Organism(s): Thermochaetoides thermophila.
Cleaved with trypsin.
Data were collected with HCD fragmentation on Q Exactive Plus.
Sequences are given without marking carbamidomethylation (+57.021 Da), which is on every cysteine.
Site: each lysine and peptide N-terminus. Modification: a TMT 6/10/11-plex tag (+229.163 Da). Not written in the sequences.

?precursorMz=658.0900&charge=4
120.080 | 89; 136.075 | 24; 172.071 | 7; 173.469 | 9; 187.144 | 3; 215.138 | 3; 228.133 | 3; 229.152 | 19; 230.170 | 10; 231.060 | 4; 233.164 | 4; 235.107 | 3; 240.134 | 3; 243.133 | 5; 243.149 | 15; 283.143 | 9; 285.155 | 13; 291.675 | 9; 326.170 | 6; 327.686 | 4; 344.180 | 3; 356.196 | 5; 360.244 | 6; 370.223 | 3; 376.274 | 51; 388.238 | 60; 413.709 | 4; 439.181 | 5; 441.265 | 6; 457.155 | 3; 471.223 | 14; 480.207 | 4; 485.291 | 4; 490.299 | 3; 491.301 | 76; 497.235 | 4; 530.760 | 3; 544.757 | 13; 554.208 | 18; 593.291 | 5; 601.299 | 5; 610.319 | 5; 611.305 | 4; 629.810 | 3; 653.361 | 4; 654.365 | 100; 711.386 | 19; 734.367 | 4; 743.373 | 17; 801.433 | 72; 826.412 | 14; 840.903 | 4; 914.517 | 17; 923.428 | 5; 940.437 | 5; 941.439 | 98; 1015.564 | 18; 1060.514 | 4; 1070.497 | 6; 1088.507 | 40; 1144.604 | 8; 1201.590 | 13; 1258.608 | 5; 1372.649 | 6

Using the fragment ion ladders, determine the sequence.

Precursor neutral mass is 2628.331 Da (m/z 658.0900, charge state 4+).

Starting from water plus a proton (19.018), the y series reads from the C-terminus:
y1 376.274: +357.256 = K(+229.16)
y2 491.301: +115.027 = D
y3 654.365: +163.064 = Y
y4 801.433: +147.068 = F
y5 914.517: +113.084 = L/I
y6 1015.564: +101.047 = T
y7 1144.604: +129.040 = E
Taking the last y ion from MH+ leaves 1484.73 = an unread stretch

b ladder, read from the N-terminal end, beginning with a proton (1.007):
b2 388.238: +387.231 = a gap consistent with A + S, or G + T, after taking off the terminal +229.16
b3 485.291: +97.053 = P
b5 711.386: +226.095 = a gap consistent with E + P
b6 826.412: +115.026 = D
b7 941.439: +115.027 = D
b8 1088.507: +147.068 = F
b9 1201.590: +113.083 = L/I
b10 1258.608: +57.018 = G
b11 1372.649: +114.041 = N

Given the precursor mass, the b ion at 1372.649 and the y ion at 1144.604 break bonds that are 113.09 apart: L/I

Together the steps give [gap 387.231]P[gap 226.095]DDFLGNLETLFYDK, with each open stretch written as its mass. Each L may be isoleucine.

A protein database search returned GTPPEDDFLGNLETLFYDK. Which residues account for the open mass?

The gap of 387.231 is (+229.16)-GT, calculated 387.232.
The gap of 226.095 is PE, calculated 226.095.
The whole peptide comes to 2628.336 Da, against 2628.331 measured.

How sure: 99%
Peak annotations: 120.080 [imm. F], 136.075 [imm. Y], 172.071 [GN internal], 187.144 [TL-CO internal], 215.138 [TL internal], 228.133 [NL internal], 230.170 [tag ion], 231.060 [DD internal], 243.133 [LE internal], 285.155 [LGN internal], 326.170 [LET-H2O internal], 327.686 [y3 2+], 344.180 [LET internal], 360.244 [a2], 376.274 [y1], 388.238 [b2], 439.181 [PPED internal], 457.155 [PEDD internal], 485.291 [b3], 491.301 [y2], 554.208 [PPEDD internal], 654.365 [y3], 711.386 [b5], 801.433 [y4], 826.412 [b6], 914.517 [y5], 923.428 [b7-H2O], 941.439 [b7], 1015.564 [y6], 1060.514 [a8], 1070.497 [b8-H2O], 1088.507 [b8], 1144.604 [y7], 1201.590 [b9], 1258.608 [b10], 1372.649 [b11]